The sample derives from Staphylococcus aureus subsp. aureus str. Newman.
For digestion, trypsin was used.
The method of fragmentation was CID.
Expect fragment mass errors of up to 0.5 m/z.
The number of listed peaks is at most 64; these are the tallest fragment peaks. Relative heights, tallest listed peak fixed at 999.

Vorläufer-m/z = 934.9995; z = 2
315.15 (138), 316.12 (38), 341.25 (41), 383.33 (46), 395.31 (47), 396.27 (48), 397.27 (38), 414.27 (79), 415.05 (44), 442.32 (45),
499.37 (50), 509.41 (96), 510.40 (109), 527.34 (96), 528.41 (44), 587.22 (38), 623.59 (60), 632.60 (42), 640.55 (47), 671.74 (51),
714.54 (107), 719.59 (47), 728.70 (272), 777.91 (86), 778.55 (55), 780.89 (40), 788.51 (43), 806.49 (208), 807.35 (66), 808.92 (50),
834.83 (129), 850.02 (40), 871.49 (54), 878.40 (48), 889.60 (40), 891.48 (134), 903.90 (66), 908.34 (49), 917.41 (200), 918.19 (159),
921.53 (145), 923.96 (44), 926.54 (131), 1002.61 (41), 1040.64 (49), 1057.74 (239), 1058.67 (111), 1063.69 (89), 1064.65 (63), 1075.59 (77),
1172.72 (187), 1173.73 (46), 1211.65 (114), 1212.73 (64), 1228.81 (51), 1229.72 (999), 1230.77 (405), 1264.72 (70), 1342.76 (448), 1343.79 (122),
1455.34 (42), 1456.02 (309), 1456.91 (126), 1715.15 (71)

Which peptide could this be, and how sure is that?
NSLVLIGDK(+8)DSNYTSVK(+8) (confident, 99%)

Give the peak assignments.
315.15  b3+
341.25  y3+
396.27  b4-H2O+
414.27  b4+
442.32  y4+
499.37  a5+
509.41  b5-H2O+
510.40  b5-NH3+
527.34  b5+
528.41  b5+ isotope
623.59  b6-NH3+
640.55  b6+
714.54  b13++
728.70  y13++
777.91  y14++
788.51  y7-H2O+
806.49  y7+
807.35  y7+ isotope
834.83  y15++
921.53  y8+
1040.64  y9-NH3+
1057.74  y9+
1058.67  y9+ isotope
1063.69  b10+
1064.65  b10+ isotope
1172.72  y10+
1173.73  y10+ isotope
1211.65  y11-H2O+
1229.72  y11+
1230.77  y11+ isotope
1264.72  b12+
1342.76  y12+
1343.79  y12+ isotope
1456.02  y13+
1456.91  y13+ isotope

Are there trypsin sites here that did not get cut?
No.

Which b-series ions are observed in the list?
b3, b4, b5, b6, b10, b12 and b13.

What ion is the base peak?
What appears at m/z 1229.72 is y11+, namely the last 11 residues (GDKDSNYTSVK), charge 1+.

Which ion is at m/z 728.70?
The m/z 728.70 peak is y13++, meaning the last 13 residues (LIGDKDSNYTSVK), charge 2+.